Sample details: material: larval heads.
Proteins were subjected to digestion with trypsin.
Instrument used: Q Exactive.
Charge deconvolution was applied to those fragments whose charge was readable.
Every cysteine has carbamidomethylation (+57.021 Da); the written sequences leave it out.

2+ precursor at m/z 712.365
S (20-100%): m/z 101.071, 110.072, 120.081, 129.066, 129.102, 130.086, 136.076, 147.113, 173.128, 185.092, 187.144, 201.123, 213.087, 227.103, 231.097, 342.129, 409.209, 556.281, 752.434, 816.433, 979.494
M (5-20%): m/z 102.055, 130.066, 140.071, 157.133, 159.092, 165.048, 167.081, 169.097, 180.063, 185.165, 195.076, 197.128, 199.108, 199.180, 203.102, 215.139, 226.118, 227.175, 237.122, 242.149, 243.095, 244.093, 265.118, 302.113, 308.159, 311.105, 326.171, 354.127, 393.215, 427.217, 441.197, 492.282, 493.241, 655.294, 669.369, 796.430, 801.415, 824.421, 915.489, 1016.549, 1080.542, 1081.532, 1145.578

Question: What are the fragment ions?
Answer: {"y1": 147.113, "y3": 393.215, "y4": 556.281, "y5": 669.369, "y6": 816.433, "y7": 979.494, "y8": 1080.542, "b2": 231.097, "y1-H2O": 129.102, "y1-NH3": 130.086, "y4-CH4SO": 492.282, "y6-CH4SO": 752.434, "y8-CH4SO": 1016.549, "b2-H2O": 213.087, "b3-H2O": 326.171, "b4-H2O": 427.217, "a1": 102.055, "a2": 203.102, "int(TL-CO)": 187.144, "int(TL-H2O)": 197.128, "int(TL)": 215.139, "int(TY-CO)": 237.122, "int(TY)": 265.118, "int(YM[Oxidation])": 311.105, "immonium F": 120.081, "immonium Y": 136.076}

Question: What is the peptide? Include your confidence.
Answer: ETLTYFIYM[Oxidation]VK - 0.99

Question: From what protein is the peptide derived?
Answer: Histone deacetylase complex subunit SAP30L (sap30l, Q6NYV5), residues 151 to 161.

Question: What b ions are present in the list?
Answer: b2.